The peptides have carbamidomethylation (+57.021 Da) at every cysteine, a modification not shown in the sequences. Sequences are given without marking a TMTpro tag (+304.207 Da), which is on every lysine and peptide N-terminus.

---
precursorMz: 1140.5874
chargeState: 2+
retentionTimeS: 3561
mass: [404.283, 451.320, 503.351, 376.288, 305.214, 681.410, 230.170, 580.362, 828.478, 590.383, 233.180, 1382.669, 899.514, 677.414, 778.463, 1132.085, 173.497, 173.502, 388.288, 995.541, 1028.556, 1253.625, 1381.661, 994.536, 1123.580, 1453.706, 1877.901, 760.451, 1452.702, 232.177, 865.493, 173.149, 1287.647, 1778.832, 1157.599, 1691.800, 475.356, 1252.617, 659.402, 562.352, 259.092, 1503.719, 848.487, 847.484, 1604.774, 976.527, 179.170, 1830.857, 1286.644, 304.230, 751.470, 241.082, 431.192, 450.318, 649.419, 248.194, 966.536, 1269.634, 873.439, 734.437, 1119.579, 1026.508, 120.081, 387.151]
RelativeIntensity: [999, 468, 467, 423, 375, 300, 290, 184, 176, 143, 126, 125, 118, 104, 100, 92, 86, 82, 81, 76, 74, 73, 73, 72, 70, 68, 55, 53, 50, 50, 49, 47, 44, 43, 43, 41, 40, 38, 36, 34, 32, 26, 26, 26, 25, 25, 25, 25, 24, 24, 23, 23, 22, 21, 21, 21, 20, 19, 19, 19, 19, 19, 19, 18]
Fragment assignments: [(451.320, "y1 +K"), (580.362, "y2 +E"), (681.410, "y3 +T"), (828.478, "y4 +F"), (899.514, "y5 +A"), (1028.556, "y6 +E"), (1157.599, "y7 +E"), (1286.644, "y8 +E"), (404.283, "b1 +V"), (503.351, "b2 +V"), (590.383, "b3 +S"), (677.414, "b4 +S"), (778.463, "b5 +T"), (865.493, "b6 +S"), (994.536, "b7 +E"), (1123.580, "b8 +E"), (1252.617, "b9 +E"), (1381.661, "b10 +E"), (1452.702, "b11 +A"), (562.352, "y2-H2O"), (659.402, "b4-H2O"), (760.451, "b5-H2O"), (847.484, "b6-H2O"), (976.527, "b7-H2O"), (376.288, "a1"), (475.356, "a2"), (649.419, "a4"), (966.536, "a7"), (1132.085, "prec-NH3++"), (241.082, "internal EE-H2O"), (259.092, "internal EE"), (120.081, "imm. F"), (305.214, "cleaved tag"), (848.487, "b6-H2O 13C"), (995.541, "b7 13C"), (1453.706, "b11 13C")]
Ranked matches:
1. VVSSTSEEEEAFTEK (near certain)
Modified residues: only the fixed ones
Formula: C86[13C]14H160N18[15N]4O37
Theoretical neutral mass: 2279.1666 Da
Share of listed intensity explained: 77%
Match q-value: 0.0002
Protein: Oxidation resistance protein 1 (Oxr1, Q4V8B0)
Position in protein: 192-206
Species: Rattus norvegicus
Order not fixed by the main ion series: none

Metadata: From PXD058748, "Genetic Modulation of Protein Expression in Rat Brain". Species: Rattus norvegicus. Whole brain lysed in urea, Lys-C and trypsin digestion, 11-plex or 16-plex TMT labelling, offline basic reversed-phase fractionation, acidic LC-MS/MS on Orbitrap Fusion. For digestion, trypsin was used. Tandem mass spectra were obtained on Orbitrap Fusion by means of HCD fragmentation.